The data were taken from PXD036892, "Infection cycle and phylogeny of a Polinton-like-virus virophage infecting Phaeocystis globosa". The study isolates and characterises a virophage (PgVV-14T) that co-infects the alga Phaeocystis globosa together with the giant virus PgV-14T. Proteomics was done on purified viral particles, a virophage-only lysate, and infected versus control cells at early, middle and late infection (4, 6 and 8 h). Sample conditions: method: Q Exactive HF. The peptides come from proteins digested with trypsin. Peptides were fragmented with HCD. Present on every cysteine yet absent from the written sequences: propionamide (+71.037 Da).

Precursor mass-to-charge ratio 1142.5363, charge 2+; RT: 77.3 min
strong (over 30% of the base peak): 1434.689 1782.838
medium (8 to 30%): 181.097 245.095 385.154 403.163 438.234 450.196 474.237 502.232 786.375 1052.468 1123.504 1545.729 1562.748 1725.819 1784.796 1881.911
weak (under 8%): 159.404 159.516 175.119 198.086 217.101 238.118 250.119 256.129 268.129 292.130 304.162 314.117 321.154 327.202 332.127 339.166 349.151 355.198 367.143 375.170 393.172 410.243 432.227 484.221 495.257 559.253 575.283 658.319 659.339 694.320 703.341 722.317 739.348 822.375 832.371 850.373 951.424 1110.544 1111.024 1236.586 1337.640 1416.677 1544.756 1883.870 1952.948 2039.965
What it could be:
1. M(+15.99)PSAVGYQPTLATEM(+31.99)GGLQER | 0.80
2. MP(+15.99)SAVGYQPTLATEM(+31.99)GGLQER | 0.10
Observed mass: 2283.058 Da
Peak annotations for the first candidate:
| m/z | ion |
|---|---|
| 175.12 | y1 |
| 181.10 | b2-CH4SO |
| 217.10 | a2 |
| 238.12 | int. PSA-H2O |
| 245.10 | b2 |
| 256.13 | int. PSA |
| 268.13 | b3-CH4SO |
| 292.13 | int. YQ |
| 304.16 | y2 |
| 314.12 | b3-H2O |
| 332.13 | b3 |
| 339.17 | b4-CH4SO |
| 349.15 | int. GYQ |
| 355.20 | int. PSAV |
| 375.17 | a4 |
| 385.15 | b4-H2O |
| 403.16 | b4 |
| 438.23 | b5-CH4SO |
| 474.24 | a5 |
| 484.22 | b5-H2O |
| 495.26 | b6-CH4SO |
| 502.23 | b5 |
| 559.25 | b6 |
| 575.28 | int. PSAVGY |
| 658.32 | b7-CH4SO |
| 659.34 | y6 |
| 694.32 | a7 |
| 722.32 | b7 |
| 786.38 | b8-CH4SO |
| 822.38 | y7 |
| 832.37 | b8-H2O |
| 850.37 | b8 |
| 951.42 | y8 |
| 1052.47 | y9 |
| 1123.50 | y10 |
| 1236.59 | y11 |
| 1337.64 | y12 |
| 1416.68 | y13-H2O |
| 1434.69 | y13 |
| 1544.76 | y14-H2O |
| 1545.73 | y14-NH3 |
| 1562.75 | y14 |
| 1725.82 | y15 |
| 1782.84 | y16 |
| 1881.91 | y17 |
| 1952.95 | y18 |
| 2039.97 | y19 |